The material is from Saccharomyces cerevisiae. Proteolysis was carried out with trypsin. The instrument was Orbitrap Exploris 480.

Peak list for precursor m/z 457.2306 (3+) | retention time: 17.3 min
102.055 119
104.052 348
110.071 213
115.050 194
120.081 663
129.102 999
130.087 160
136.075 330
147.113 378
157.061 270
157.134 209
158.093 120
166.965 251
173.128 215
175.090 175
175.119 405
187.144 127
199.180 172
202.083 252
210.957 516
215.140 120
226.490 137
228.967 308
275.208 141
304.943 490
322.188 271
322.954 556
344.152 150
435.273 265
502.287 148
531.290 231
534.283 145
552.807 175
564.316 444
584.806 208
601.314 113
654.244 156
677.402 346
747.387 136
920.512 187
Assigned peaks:
- y1, 175.12
- y2, 322.19
- y3, 435.27
- y4, 564.32
- y5, 677.40
- y8^2+, 534.28
- y9^2+, 584.81
- b2, 202.08
- y1-17, 158.09
- y8-64^2+, 502.29
- y9-64^2+, 552.81
- E immonium, 102.06
- M immonium, 104.05
- F immonium, 120.08
Ranked matches: {"SNTM(ox)DKLELFR": "secure"}
Explained intensity: 36%
Protein match: Cell division control protein 48 (CDC48, P25694)
Position in protein: 53-63
Organism: Saccharomyces cerevisiae
Termini: one end was not made by the enzyme